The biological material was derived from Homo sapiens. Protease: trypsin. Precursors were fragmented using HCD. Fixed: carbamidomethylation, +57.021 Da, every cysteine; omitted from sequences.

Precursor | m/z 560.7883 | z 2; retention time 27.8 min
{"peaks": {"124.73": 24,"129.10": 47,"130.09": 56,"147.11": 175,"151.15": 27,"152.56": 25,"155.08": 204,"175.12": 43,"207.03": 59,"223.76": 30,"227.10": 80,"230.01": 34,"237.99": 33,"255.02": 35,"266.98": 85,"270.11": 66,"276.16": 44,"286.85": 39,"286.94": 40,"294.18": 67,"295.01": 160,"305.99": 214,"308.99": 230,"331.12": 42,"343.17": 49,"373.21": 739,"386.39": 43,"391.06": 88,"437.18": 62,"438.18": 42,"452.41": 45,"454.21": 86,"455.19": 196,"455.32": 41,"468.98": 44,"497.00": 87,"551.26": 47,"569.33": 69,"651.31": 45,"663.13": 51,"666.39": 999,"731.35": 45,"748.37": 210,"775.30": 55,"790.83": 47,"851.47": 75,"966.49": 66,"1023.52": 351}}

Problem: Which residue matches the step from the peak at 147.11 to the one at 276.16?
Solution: The spacing of 129.05 matches glutamate (E), whose residue mass is 129.04.

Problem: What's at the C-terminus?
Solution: K = lysine.

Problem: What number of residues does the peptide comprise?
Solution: 11 residues.

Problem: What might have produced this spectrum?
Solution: PGN(deam)GQPPVPEK
How sure: very high

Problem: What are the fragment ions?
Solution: 129.10 = y1-H2O, 130.09 = y1-NH3, 147.11 = y1, 155.08 = b2, 227.10 = internal-PE, 270.11 = b3, 276.16 = y2, 294.18 = internal-PPV, 373.21 = y3, 437.18 = b5-H2O, 455.19 = b5, 569.33 = y5, 666.39 = y6, 731.35 = b8-NH3, 748.37 = b8, 851.47 = y8, 966.49 = y9, 1023.52 = y10

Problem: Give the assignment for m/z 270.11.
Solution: That peak, m/z 270.11, is b3: the first 3 residues (PGN), charge 1+.

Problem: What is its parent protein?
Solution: Histone-lysine N-methyltransferase EHMT2 (EHMT2, Q96KQ7), residues 190 to 200.